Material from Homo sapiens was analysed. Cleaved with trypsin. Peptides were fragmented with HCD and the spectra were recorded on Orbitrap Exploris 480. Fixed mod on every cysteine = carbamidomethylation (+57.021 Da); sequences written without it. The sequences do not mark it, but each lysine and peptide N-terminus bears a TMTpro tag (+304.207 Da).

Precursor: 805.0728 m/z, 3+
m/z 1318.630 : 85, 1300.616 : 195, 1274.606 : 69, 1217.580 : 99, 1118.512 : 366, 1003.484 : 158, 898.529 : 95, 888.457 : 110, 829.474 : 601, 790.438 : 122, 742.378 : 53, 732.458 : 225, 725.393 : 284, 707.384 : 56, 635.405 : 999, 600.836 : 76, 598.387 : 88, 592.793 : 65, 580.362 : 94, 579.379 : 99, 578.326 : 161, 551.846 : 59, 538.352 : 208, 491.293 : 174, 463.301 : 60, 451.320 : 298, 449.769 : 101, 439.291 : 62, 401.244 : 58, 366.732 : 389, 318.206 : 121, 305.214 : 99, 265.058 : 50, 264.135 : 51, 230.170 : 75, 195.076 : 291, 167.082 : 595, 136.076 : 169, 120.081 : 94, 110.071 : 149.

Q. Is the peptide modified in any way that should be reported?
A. Yes. Modification(s): phosphorylation on S11.

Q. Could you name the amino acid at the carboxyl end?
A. Lysine (K).

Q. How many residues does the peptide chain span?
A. Its length is 15 residues.

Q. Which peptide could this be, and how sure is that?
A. WSFYDDVTVPS[+79.9663]PPSK
Confidence: secure

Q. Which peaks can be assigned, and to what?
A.
| m/z | ion |
|---|---|
| 120.081 | Imm-F |
| 136.076 | Imm-Y |
| 265.058 | int PS[+79.9663] |
| 305.214 | cleaved tag |
| 318.206 | y3²⁺ |
| 366.732 | y4²⁺ |
| 401.244 | y5-H3PO4²⁺ |
| 449.769 | y6-H3PO4²⁺ |
| 451.320 | y1 |
| 463.301 | a1 |
| 491.293 | b1 |
| 538.352 | y2 |
| 578.326 | b2 |
| 635.405 | y3 |
| 707.384 | b3-H2O |
| 725.393 | b3 |
| 732.458 | y4 |
| 888.457 | b4 |
| 898.529 | y6-H3PO4 |
| 1003.484 | b5 |
| 1118.512 | b6 |
| 1217.580 | b7 |
| 1300.616 | b8-H2O |
| 1318.630 | b8 |

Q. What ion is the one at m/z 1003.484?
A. You are looking at b5 at m/z 1003.484, which corresponds to the first 5 residues (WSFYD), charge 1+.

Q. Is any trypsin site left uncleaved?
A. Zero.